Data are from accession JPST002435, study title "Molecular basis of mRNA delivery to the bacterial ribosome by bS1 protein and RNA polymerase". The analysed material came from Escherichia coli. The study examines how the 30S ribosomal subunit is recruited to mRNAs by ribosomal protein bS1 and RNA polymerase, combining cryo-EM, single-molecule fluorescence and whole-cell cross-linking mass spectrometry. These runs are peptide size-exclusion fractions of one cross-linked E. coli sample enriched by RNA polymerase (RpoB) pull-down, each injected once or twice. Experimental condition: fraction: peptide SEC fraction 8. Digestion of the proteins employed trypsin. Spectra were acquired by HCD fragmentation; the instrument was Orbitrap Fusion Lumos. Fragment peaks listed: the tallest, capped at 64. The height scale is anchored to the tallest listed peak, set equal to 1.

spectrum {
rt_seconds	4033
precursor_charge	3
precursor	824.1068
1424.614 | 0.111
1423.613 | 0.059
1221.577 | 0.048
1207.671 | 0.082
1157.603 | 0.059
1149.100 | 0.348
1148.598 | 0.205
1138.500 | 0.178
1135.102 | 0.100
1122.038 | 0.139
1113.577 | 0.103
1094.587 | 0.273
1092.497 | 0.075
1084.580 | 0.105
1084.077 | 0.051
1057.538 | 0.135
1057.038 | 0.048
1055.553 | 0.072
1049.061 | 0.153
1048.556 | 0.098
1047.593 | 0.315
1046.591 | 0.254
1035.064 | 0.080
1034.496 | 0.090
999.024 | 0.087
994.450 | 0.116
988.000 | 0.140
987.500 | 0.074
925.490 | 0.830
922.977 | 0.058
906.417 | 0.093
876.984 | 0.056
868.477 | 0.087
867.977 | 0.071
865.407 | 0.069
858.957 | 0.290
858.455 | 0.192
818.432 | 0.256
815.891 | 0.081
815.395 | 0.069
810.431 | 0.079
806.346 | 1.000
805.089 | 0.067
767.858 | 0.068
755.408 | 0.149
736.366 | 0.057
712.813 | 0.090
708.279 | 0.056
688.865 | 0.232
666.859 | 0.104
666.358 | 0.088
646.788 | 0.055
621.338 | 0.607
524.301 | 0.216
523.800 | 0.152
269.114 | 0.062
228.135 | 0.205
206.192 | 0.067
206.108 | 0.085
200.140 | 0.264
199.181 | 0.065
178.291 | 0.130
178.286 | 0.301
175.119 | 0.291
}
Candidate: NLLREEPLEILREEDFVAER
Conf.: 99%
Monoisotopic mass: 2469.2864 Da; Error: +4.9 ppm; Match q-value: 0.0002; Taxon: Escherichia coli; Neutral mass: 2469.299 Da; Stretches of unproven order: N1-L2, L3-R4, P7-E9, L11-R12
Assignments:
- b15++, 925.490
- y5, 621.338
- b19++ M+1, 1149.100
- y1, 175.119
- y14++ M+1, 858.957
- b9, 1094.587
- a2, 200.140
- p-NH3+++, 818.432
- y11++, 688.865
- b2, 228.135
- b19++, 1148.598
- y14++, 858.455
- b17++ M+1, 1049.061
- b6, 755.408
- y16++ M+1, 988.000
- y8, 994.450
- b18++ M+1, 1084.580
- y18-NH3++, 1113.577
- b17++, 1048.556
- b14++ M+1, 868.477
- b16++, 999.024
- b10, 1207.671
- y16++, 987.500
- b14++, 867.977
- y7, 865.407
- y15++, 922.977
- y6, 736.366
- b18++, 1084.077
- y17-NH3++, 1057.038